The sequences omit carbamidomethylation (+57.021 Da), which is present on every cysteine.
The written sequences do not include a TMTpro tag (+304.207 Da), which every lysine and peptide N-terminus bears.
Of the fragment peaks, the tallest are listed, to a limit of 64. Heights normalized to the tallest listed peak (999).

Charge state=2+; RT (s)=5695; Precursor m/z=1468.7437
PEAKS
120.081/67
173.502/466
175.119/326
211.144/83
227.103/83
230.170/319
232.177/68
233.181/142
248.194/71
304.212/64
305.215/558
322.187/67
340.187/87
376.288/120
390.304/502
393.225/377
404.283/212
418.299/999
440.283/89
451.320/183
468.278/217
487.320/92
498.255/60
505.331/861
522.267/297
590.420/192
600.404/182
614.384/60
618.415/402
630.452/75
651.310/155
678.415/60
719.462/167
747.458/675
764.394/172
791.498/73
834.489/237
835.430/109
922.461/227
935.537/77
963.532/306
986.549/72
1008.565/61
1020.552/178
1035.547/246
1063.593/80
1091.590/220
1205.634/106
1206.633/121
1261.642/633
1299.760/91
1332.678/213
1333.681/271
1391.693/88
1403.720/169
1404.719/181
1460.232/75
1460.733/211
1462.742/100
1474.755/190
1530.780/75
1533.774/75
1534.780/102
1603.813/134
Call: LSLESEGANEGAAAAPELSALEEAFR
Estimated confidence: 99%
Other possibilities: none
PTMs: only the fixed ones | Intensity explained: 79% | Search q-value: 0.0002 | Protein: Tubulin polymerization-promoting protein (Tppp, D3ZQL7) | Organism: Rattus norvegicus | Stretches of unproven order: E10-G11, P16-E17
Marked peaks: 120.081 (imm. F) | 175.119 (y1) | 227.103 (int. PE) | 305.215 (whole tag) | 322.187 (y2) | 340.187 (int. PEL) | 390.304 (a1) | 393.225 (y3) | 418.299 (b1) | 487.320 (b2-H2O) | 498.255 (int. PELSA) | 505.331 (b2) | 522.267 (y4) | 590.420 (a3) | 600.404 (b3-H2O) | 618.415 (b3) | 651.310 (y5) | 719.462 (a4) | 747.458 (b4) | 764.394 (y6) | 834.489 (b5) | 835.430 (y7) | 922.461 (y8) | 935.537 (a6) | 963.532 (b6) | 1020.552 (b7) | 1035.547 (y9) | 1063.593 (a8) | 1091.590 (b8) | 1205.634 (b9) | 1206.633 (b9 iso1) | 1261.642 (y11) | 1332.678 (y12) | 1333.681 (y12 iso1) | 1391.693 (b11) | 1403.720 (y13) | 1404.719 (y13 iso1) | 1460.232 (precursor-NH3^2) | 1460.733 (precursor-NH3^2 iso1) | 1462.742 (b12) | 1474.755 (y14) | 1533.774 (b13) | 1534.780 (b13 iso1)

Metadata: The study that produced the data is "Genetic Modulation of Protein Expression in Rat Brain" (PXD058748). Biological source: Rattus norvegicus. The sample: material: whole brain. Protease: trypsin. Fragmentation: HCD; instrument: Orbitrap Fusion.